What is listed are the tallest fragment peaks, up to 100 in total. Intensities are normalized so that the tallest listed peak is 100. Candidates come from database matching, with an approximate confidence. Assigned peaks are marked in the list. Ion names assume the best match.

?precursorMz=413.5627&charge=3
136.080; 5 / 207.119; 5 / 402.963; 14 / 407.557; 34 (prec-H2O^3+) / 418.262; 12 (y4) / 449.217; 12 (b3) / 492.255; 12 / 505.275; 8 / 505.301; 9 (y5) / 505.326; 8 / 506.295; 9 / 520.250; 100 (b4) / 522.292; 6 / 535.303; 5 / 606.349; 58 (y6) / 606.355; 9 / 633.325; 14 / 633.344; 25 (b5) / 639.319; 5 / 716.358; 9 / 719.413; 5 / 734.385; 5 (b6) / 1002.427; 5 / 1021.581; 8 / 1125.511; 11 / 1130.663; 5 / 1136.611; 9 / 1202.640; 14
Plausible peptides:
  REYALTSGTIK [0.99]
Modifications: none; Chemical formula: C54H91N15O18; Calculated monoisotopic mass: 1237.6667 Da; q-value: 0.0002; Protein's organism: Fasciola hepatica; Precursor neutral mass: 1237.666 Da

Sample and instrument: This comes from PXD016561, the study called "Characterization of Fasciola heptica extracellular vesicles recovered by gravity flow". The sample derives from Fasciola hepatica. Conditions of this sample: material: extracellular vesicles from excretory-secretory products; time: adult stage, 5 h culture; extract: gravity flow dialysis isolation. enzyme=trypsin.